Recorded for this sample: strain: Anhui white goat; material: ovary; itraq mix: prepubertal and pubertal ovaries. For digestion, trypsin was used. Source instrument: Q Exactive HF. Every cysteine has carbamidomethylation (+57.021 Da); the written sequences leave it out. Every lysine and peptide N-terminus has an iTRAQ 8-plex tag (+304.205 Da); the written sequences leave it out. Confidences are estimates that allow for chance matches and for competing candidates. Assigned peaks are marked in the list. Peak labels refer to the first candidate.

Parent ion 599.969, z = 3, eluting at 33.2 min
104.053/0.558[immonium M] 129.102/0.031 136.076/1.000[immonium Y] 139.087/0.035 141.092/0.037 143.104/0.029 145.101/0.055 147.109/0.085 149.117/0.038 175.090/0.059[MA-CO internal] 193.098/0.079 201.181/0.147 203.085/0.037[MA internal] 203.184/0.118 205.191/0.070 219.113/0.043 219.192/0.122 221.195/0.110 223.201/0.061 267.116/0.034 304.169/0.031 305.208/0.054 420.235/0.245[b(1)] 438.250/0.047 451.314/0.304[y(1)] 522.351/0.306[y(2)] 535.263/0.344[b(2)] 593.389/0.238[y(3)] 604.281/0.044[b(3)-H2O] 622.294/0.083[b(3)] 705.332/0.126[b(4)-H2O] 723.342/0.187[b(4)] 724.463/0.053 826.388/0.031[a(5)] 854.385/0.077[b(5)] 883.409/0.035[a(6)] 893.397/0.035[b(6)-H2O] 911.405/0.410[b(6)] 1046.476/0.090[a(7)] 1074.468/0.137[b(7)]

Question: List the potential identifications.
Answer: DN[+0.9840]STMGYMAAK - 99%

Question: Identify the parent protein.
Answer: Histidine kinase/HSP90-like ATPase domain-containing protein (A0A8C2PHA7), residues 724 to 734; the same sequence is also encoded elsewhere (other genes: 5).

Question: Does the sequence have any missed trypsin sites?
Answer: No site was missed.